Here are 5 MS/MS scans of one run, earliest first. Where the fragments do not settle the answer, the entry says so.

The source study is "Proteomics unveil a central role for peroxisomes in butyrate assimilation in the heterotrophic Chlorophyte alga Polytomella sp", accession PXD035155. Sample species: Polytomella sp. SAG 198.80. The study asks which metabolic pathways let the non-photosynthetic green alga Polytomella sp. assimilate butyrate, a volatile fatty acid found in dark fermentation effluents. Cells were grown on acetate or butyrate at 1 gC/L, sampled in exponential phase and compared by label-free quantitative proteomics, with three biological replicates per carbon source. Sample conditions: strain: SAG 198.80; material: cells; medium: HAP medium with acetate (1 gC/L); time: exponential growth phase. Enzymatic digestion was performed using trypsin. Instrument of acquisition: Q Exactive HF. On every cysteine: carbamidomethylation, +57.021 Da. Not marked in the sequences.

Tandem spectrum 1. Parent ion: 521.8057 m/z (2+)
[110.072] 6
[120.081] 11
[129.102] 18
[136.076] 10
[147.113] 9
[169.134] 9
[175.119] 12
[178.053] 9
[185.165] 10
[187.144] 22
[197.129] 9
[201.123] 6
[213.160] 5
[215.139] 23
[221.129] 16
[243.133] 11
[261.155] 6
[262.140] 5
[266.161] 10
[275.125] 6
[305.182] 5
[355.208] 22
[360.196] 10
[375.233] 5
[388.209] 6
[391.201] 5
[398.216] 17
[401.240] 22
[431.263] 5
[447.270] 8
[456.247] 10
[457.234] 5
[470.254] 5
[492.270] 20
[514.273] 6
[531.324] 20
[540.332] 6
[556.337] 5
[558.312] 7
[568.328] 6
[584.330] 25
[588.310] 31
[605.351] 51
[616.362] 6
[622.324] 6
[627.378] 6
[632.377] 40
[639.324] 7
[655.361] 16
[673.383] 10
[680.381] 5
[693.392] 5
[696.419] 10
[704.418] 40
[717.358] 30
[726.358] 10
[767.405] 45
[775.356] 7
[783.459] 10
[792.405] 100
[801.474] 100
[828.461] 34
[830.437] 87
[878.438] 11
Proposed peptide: unknown

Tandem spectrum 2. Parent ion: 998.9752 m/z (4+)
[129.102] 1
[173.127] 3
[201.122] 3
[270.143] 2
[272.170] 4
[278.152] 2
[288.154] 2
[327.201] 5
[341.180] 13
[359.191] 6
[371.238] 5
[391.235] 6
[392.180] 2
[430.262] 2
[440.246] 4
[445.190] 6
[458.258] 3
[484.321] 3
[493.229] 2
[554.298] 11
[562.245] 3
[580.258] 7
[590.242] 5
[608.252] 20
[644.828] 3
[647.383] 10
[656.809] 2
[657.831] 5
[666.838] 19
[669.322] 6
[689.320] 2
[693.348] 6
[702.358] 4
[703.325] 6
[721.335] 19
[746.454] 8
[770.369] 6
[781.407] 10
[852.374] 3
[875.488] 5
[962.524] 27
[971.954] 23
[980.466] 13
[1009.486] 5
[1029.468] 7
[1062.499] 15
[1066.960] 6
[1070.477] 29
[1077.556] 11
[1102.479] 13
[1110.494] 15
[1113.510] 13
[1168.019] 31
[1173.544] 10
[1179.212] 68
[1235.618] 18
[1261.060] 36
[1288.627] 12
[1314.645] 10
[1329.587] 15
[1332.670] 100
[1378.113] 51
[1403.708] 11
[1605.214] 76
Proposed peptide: unassigned

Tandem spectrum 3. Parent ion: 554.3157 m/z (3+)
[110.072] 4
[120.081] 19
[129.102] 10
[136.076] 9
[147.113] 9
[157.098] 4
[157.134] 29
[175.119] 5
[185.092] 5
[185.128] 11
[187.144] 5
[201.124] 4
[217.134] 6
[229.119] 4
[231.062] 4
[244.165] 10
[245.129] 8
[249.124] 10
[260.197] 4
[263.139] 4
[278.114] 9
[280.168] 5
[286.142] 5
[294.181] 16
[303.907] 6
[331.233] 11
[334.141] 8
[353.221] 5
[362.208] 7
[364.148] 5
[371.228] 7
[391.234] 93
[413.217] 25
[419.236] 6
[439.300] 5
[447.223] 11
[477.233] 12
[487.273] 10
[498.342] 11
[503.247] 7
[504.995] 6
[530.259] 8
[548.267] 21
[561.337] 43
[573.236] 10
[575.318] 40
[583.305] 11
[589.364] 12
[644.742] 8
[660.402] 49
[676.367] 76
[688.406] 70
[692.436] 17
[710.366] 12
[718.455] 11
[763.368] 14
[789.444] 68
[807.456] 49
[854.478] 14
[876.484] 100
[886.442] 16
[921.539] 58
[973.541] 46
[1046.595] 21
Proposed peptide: not identified

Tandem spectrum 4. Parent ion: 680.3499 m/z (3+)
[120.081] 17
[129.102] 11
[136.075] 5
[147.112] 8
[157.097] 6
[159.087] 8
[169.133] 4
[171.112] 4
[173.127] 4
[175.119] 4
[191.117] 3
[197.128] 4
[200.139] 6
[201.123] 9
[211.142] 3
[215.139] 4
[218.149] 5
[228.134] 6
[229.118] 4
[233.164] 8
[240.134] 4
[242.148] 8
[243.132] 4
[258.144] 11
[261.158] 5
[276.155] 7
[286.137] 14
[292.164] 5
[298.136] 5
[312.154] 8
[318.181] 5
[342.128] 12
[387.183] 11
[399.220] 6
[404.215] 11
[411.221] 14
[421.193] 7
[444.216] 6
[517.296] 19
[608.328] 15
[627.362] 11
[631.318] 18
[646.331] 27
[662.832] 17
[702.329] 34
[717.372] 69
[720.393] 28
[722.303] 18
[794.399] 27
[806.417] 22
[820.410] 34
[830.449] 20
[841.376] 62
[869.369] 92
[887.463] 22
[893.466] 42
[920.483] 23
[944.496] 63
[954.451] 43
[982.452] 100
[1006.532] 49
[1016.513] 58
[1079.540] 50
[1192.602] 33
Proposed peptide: unassigned

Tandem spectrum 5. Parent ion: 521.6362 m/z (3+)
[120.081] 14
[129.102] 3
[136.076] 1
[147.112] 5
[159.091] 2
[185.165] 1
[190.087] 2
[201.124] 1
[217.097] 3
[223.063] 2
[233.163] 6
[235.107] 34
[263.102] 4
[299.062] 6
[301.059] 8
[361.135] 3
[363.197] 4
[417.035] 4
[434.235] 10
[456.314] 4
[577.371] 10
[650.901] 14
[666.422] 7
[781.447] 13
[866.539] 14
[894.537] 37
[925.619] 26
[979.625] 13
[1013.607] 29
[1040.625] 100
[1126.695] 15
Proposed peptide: DFFIDLSRLPVIK (90%)
Interpreted peaks: 147.112 y1+; 456.314 y4+; 925.619 y8+; 577.371 y10++; 650.901 y11++; 263.102 b2+; 129.102 y1-H2O+; 235.107 a2+; 120.081 immonium F